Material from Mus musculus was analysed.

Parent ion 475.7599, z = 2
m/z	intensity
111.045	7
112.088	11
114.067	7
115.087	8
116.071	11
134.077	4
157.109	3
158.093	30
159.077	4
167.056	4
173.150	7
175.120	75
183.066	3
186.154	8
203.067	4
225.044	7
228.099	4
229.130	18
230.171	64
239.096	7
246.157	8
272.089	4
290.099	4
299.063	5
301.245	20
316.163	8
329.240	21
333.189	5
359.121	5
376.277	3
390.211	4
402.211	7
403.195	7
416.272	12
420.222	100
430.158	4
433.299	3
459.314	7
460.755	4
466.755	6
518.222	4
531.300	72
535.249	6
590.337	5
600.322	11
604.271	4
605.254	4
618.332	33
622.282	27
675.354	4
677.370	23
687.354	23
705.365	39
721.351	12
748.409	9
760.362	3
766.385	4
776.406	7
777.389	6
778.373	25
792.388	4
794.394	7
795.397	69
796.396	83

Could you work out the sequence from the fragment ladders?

The precursor m/z of 475.7599 at charge 2+ translates to a neutral mass of 949.505 Da.

In the y series, reading runs from the C-terminus and begins at water plus a proton (19.018):
y1 175.120: +156.102 = R
y2 246.157: +71.037 = A
y3 333.189: +87.032 = S
y4 420.222: +87.033 = S
y5 535.249: +115.027 = perhaps D
y6 622.282: +87.033 = S
The gap from the last y ion to the whole peptide (MH+) is 328.23, which corresponds to V with the terminal +229.16

The b series is read from the N-terminus and starts from a proton (1.007):
b1 329.240: +328.233 = V with the terminal +229.16
b2 416.272: +87.032 = S
b3 531.300: +115.028 = perhaps D
b4 618.332: +87.032 = S
b5 705.365: +87.033 = S
b6 776.406: +71.041 = A
Difference between MH+ less water and the last b ion: 156.10 = R

Reading, N- to C-terminus: [+229.1629]-VS[115.028]SSAR (unresolved stretches are given as masses).

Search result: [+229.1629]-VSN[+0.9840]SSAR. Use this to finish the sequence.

115.028 Da is N[+0.9840], whose residues add up to 115.027.
Peptide mass: 949.503 Da (calculated).

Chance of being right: 0.99
Peak labels:
420.222: y4
175.120: y1
531.300: b3
230.171: cleaved tag
705.365: b5
618.332: b4
158.093: y1-NH3
622.282: y6
677.370: a5
687.354: b5-H2O
329.240: b1
301.245: a1
229.130: y2-NH3
416.272: b2
112.088: immonium R-NH3
600.322: b4-H2O
748.409: a6
316.163: y3-NH3
246.157: y2
403.195: y4-NH3
402.211: y4-H2O
776.406: b6
535.249: y5
466.755: parent-H2O++
333.189: y3
590.337: a4
159.077: internal SA
203.067: internal SN[+0.9840]
290.099: internal SN[+0.9840]S
272.089: internal SN[+0.9840]S-H2O
605.254: y6-NH3
518.222: y5-NH3
604.271: y6-H2O
157.109: y1-H2O